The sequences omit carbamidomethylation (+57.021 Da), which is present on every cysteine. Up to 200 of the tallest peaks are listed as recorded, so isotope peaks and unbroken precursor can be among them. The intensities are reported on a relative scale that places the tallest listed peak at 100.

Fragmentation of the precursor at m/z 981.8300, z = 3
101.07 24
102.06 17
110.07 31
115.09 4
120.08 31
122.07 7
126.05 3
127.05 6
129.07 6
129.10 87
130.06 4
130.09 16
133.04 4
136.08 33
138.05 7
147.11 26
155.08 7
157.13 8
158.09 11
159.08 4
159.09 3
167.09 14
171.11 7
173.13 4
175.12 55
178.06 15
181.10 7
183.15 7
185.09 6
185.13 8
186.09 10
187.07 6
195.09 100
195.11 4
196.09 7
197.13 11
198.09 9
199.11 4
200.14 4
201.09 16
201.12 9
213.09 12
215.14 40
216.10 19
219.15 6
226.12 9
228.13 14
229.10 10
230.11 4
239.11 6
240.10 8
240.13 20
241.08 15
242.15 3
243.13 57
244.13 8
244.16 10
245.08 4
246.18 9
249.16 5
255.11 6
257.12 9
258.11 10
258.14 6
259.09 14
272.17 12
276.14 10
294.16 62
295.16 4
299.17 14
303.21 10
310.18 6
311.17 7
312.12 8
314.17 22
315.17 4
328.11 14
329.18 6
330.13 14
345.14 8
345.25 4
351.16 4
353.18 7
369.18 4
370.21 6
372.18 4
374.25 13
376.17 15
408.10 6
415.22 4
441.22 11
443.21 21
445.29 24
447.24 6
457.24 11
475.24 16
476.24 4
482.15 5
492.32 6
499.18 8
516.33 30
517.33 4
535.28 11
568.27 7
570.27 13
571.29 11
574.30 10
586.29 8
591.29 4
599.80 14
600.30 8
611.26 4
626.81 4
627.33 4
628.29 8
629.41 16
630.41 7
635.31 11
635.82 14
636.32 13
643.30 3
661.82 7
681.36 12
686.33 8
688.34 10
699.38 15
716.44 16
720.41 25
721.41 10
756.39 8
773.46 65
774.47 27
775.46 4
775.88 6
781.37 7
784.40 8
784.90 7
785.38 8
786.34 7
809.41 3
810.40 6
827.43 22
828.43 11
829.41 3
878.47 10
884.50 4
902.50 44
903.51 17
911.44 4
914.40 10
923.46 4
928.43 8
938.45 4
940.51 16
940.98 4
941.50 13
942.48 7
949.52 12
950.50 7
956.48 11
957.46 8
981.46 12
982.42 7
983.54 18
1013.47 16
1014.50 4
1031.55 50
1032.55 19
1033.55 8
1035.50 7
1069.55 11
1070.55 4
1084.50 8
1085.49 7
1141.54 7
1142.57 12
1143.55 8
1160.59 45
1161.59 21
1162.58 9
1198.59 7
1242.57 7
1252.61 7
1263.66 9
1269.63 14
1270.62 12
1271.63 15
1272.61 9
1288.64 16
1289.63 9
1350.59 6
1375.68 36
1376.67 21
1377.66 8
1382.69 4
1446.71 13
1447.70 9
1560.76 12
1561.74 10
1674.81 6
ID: LEAEKQQLEEALNASQEEEGSLAAAKR isolated at M+1
Conf.: probable, 90%
Mods: none
Formula: C122H204N36O48
Matched intensity: 53%
Bond coverage: 23 of 26
Species: Homo sapiens
Observed mass: 2942.468 Da (M+1 peak)
Residues whose order the peaks leave open: L1-E2, K5-Q7
Annotated peaks: 773.46: y8, 243.13: b2, 175.12: y1, 1031.55: y10, 1160.59: y11, 902.50: y9, 215.14: a2, 1375.68: y13, 516.33: y5, 774.47: y8+i, 445.29: y4, 101.07: immonium Q, 827.43: b7, 314.17: b3, 443.21: b4, 1161.59: y11+i, 1376.67: y13+i, 240.13: int EK-18, 1032.55: y10+i, 216.10: int SQ, 102.06: immonium E, 903.51: y9+i, 629.41: y6, 1288.64: y12, 940.51: b8, 716.44: y7, 201.09: int EA, 241.08: int EE-18, 1271.63: y12-17, 228.13: int LN, 599.80: b10^2, 299.17: int ALN, 330.13: int EAE, 259.09: int EE, 1269.63: b11, 635.82: y12-18^2, 1446.71: y14, 374.25: y3, 681.36: b6-18, 1142.57: y11-18, 1560.76: y15, 158.09: y1-17, 635.31: b11^2, 828.43: b7+i, 956.48: b17^2, 1069.55: b9, 457.24: int AEKQ, 535.28: b9^2, 186.09: int NA, 258.11: int QE, 688.34: y13^2, 303.21: y2, 198.09: int SQ-18, 201.12: int SL, 257.12: int QQ, 240.10: int QE-18, 185.13: int AL, 784.40: b14^2, 244.13: b2+i, 345.14: int SQE, 157.13: int AL-28, 600.30: b10^2+i, 312.12: int EAE-18, 1143.55: y11-17, 1033.55: y10+2i, 1198.59: b10, 311.17: int AEK-18, 784.90: b14^2+i, 630.41: y6+i, 1252.61: b11-17, 329.18: int AEK, 810.40: b7-17, 187.07: int EG, 258.14: int EK, 775.88: b14-17^2, 370.21: int QQL, 591.29: b10-17^2, 315.17: b3+i, 200.14: int AK, 884.50: y9-18, 159.08: int AS, 626.81: b11-17^2, 372.18: int LEE, 775.46: y8+2i, 517.33: y5+i, 1070.55: b9+i, 230.11: int QE-28, 415.22: a4, 173.13: int SL-28, 242.15: int QL, 809.41: b7-18

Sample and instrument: Sample species: Homo sapiens. Breast tumor biopsy proteomes were interpreted against reference proteome profiles of primary mammary fibroblasts (quiescent, TGFβ- or IL-1β-treated) and of a breast carcinoma cell line. This dataset holds the reference profile of untreated ZR-75-1 breast cancer cells, cytoplasmic fraction, analysed by label-free shotgun proteomics. Sample conditions: strain: ZR-75-1; material: cultured breast cancer cells; health: breast carcinoma cell line; method: label-free LC-MS/MS, Q Exactive. Digested with trypsin. MS2 fragmentation method: HCD.